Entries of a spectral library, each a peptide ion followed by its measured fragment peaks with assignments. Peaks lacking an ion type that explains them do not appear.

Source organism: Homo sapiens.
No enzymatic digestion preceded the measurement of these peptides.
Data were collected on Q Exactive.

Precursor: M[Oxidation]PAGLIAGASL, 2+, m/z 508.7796
132.1020 47 y1
159.0760 9 AS internal
201.1236 22 y2-H2O
219.1339 94 y2
245.0952 12 b2
316.1318 13 b3
339.2029 17 PAGL internal
373.1523 8 b4
400.2223 9 y5-H2O
422.2394 9 b5-CH4SO
452.2888 11 PAGLI internal
458.2437 14 a5
486.2367 45 b5
523.3252 13 PAGLIA internal
535.3243 19 b6-CH4SO
571.3304 14 a6
599.3221 64 b6
606.3599 8 b7-CH4SO
663.3804 17 b8-CH4SO
670.3597 55 b7
727.3790 100 b8
734.4176 19 b9-CH4SO
798.4124 27 b9
867.4359 13 b10-H2O
Match probability: 0.98

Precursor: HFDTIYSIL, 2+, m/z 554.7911
120.0808 9 imm(F)
132.1017 12 y1
136.0756 33 imm(Y)
245.1855 8 y2
285.1337 14 b2
400.1611 7 b3
483.1976 11 b4-H2O
501.2071 25 b4
586.2947 15 a5
596.2829 35 b5-H2O
614.2928 62 b5
759.3451 6 b6-H2O
777.3530 30 b6
836.3940 6 a7
846.3784 100 b7-H2O
864.3866 37 b7
Match probability: 0.99

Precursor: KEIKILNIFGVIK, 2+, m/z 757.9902
120.0792 7 imm(F)
129.1022 14 y1-H2O
147.1127 4 y1
240.1347 6 b2-H2O
260.1964 6 y2
371.2297 10 b3
416.2900 4 y4
499.3253 4 b4
612.4080 4 b5
725.4929 4 b6
790.4783 6 y7
903.5687 18 y8
1016.6494 23 y9
1144.7463 27 y10
1156.6934 5 b10
1255.7695 11 b11
1257.8093 9 y11
1368.8528 4 b12
1514.9698 100 parent
Match probability: 0.99

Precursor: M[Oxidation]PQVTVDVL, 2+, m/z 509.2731
132.1021 55 y1
181.0974 10 b2-CH4SO
231.1706 8 y2
245.0948 16 b2
316.1523 11 TVD internal
325.1874 12 PQV internal
373.1530 8 b3
408.2229 9 b4-CH4SO
444.2277 8 a4
472.2226 35 b4
555.2546 16 b5-H2O
573.2714 31 b5
654.3322 14 b6-H2O
672.3407 9 b6
723.3671 28 b7-CH4SO
769.3568 24 b7-H2O
787.3629 100 b7
Match probability: 0.99

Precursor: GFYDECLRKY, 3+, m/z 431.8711
136.0757 100 imm(Y)
182.0808 6 y1
310.1765 5 y2
398.2875 4 LRK internal
466.2765 16 y3
545.2578 3 y8^2
579.3621 28 y4
682.3684 11 y5
811.4191 4 y6
926.4480 15 y7
Match probability: 0.99

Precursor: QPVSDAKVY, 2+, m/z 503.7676
136.0755 28 imm(Y)
182.0809 44 y1
208.1078 23 b2-H2O
209.0917 34 b2-NH3
281.1483 25 y2
412.2186 24 b4
480.2809 26 y4
494.7567 27 parent-H2O^2
509.2355 35 b5-H2O
510.2208 21 b5-NH3
580.2716 46 b6-H2O
581.2588 18 b6-NH3
682.3396 54 y6
708.3666 100 b7-H2O
781.4098 21 y7
807.4274 75 b8-H2O
878.4662 37 y8
Match probability: 0.99